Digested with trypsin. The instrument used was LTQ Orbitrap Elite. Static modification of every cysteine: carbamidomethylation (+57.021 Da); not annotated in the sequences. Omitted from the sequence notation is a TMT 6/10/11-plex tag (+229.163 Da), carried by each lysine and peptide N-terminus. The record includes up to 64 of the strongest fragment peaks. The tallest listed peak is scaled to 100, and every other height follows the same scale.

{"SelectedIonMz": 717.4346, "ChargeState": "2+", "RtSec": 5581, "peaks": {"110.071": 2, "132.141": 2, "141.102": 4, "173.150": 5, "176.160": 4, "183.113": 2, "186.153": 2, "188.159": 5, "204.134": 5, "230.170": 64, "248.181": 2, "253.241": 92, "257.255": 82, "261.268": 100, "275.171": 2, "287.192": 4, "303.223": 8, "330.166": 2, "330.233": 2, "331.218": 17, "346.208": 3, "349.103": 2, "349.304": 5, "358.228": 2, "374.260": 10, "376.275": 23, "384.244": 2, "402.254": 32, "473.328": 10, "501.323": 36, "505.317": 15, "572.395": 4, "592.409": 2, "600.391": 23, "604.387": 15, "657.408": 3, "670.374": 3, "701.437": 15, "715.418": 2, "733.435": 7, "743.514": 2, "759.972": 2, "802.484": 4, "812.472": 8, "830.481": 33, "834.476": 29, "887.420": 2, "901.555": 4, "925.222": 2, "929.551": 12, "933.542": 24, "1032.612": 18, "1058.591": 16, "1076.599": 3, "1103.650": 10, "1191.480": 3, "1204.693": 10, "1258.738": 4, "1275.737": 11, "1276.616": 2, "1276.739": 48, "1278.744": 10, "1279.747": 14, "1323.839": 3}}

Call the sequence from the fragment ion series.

Precursor m/z = 717.4346, charge = 2+, neutral mass = 1432.855 Da.

Stepping through the y ions from the C-terminus, beginning from water plus a proton (19.018):
y1 376.275: +357.257 = K(+229.16)
y2 505.317: +129.042 = E
y3 604.387: +99.070 = V
y4 733.435: +129.048 = E
y5 834.476: +101.041 = T
y6 933.542: +99.066 = V
y7 1032.612: +99.070 = V
y8 1103.650: +71.038 = A
Beyond the last y ion, up to the whole peptide (MH+): 330.21 = T with the terminal +229.16

b ladder from the N-terminus, baseline proton = 1.007:
b1 331.218: +330.211 = T with the terminal +229.16
b2 402.254: +71.036 = A
b3 501.323: +99.069 = V
b4 600.391: +99.068 = V
b5 701.437: +101.046 = T
b6 830.481: +129.044 = E
b7 929.551: +99.070 = V
b8 1058.591: +129.040 = E
(MH+ - H2O) less the final b ion: 357.26 = K(+229.16)

For the matched peptide, TAVVTEVEK, the calculated mass is 1432.854 Da.

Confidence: 99%
Explained peaks: 230.170 -> tag ion; 303.223 -> a(1); 330.166 -> int. VTE; 331.218 -> b(1); 374.260 -> a(2); 376.275 -> y(1); 384.244 -> b(2)-H2O; 402.254 -> b(2); 473.328 -> a(3); 501.323 -> b(3); 505.317 -> y(2); 572.395 -> a(4); 600.391 -> b(4); 604.387 -> y(3); 701.437 -> b(5); 715.418 -> y(4)-H2O; 733.435 -> y(4); 802.484 -> a(6); 812.472 -> b(6)-H2O; 830.481 -> b(6); 834.476 -> y(5); 901.555 -> a(7); 929.551 -> b(7); 933.542 -> y(6); 1032.612 -> y(7); 1058.591 -> b(8); 1103.650 -> y(8)